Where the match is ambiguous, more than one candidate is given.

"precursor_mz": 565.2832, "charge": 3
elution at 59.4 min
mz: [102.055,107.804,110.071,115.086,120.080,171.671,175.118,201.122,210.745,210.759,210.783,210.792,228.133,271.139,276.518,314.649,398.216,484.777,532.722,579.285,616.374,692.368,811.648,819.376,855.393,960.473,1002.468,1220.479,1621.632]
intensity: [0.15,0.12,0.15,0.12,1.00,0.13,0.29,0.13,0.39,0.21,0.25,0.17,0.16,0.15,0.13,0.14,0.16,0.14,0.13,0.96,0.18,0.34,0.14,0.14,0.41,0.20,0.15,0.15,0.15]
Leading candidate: FIHVEDNFIEQFR
ID confidence: 90%
PTMs: none; Calculated monoisotopic mass: 1692.8260 Da; Matched intensity: 52%; Source protein: Calbindin-32-like isoform X1 (LOC116306424, A0A6P8J2P9); Residues: 174-186; Neutral mass: 1692.828 Da; Residues the ladder does not order: F1-H3, V4-N7, E10-F12
Annotated peaks:
F immonium 120.080
y4 579.285
b7 855.393
y5 692.368
y1 175.118
b3 398.216
H immonium 110.071
b8 1002.468
E immonium 102.055

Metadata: Sample source (organism): Actinia fragacea. Conditions of this sample: extract: SDT buffer protein extract, trypsin digest. Digestion was done with trypsin. Acquisition instrument: Q Exactive HF.